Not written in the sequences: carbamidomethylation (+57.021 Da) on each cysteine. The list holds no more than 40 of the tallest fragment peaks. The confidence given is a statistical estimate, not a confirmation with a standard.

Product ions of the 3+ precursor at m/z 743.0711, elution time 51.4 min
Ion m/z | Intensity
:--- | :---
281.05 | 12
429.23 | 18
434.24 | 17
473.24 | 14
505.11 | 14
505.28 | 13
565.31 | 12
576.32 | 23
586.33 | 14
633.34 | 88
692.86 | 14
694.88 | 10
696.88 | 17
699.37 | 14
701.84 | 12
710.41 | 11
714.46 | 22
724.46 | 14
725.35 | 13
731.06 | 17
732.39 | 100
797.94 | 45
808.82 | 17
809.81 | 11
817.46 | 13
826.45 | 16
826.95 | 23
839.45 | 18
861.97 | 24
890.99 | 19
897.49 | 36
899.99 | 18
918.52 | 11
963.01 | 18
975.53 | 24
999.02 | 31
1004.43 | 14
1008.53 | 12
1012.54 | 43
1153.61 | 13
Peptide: VIDTPLAESNIVGTAIGAAMVGK
Assignment confidence: 99%
Not ruled out: none in contention
Modifications: none
Molecular formula: C97H167N25O32S
Intensity explained: 36%
Backbone bonds with an ion: 10 of 22
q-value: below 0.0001
Measured neutral mass: 2226.191 Da
Order taken from the database: V1-T4, P5-A7, S9-I11, G13-T14, A15-I16, M20-K23
Annotated peaks: 429.23 (b4+), 434.24 (y4+), 505.28 (y5+), 576.32 (y6+), 633.34 (y7+), 694.88 (y15++), 710.41 (b7+), 817.46 (y9+), 839.45 (b8+), 890.99 (y19-H2O++), 899.99 (y19++), 975.53 (y11+), 999.02 (y21-H2O++), 1153.61 (b11+)

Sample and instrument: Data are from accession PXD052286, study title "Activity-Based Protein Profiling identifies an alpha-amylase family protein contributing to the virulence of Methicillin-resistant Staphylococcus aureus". Sampled organism(s): Staphylococcus aureus. Sample conditions: strain: USA300 JE2; material: cells; medium: tryptic soy agar with 100 mM MgCl2; time: 24 h growth; extract: streptavidin enrichment of probe-labelled proteins. Cleavage enzyme: trypsin. Note that the data were acquired on LTQ Orbitrap with CID fragmentation.